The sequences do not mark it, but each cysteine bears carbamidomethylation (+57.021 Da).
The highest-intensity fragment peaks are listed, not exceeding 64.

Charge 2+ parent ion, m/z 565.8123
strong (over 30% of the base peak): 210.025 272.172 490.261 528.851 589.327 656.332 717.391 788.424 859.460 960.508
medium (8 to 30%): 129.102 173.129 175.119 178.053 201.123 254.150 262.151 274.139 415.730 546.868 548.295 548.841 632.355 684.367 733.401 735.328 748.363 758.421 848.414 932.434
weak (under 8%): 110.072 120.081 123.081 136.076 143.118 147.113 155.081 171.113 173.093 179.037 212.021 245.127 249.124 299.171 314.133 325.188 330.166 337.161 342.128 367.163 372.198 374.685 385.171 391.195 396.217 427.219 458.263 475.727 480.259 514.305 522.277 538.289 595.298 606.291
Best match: GLTAAQVVESR
Match probability: 99%
Modified residues: none; Formula: C47H83N15O17; Monoisotopic mass: 1129.6091 Da; Share of listed intensity explained: 39%; Bond coverage: 9 of 10; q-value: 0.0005
Ion assignments: 175.119 [y1], 262.151 [y2], 391.195 [y3], 490.261 [y4], 589.327 [y5], 717.391 [y6], 788.424 [y7], 859.460 [y8], 960.508 [y9], 171.113 [b2], 245.127 [y2-NH3], 254.150 [b3-H2O], 325.188 [b4-H2O], 396.217 [b5-H2O], 143.118 [a2], 299.171 [internal AQV]

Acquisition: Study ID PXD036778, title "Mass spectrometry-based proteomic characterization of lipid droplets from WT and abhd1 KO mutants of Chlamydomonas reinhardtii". Sampled organism(s): Chlamydomonas reinhardtii. Conditions of this sample: material: isolated lipid droplets; treatment: nitrogen starvation; genotype: abhd1-2 knockout. Digestion enzyme: trypsin. Measurements were performed with Q Exactive HF as the instrument.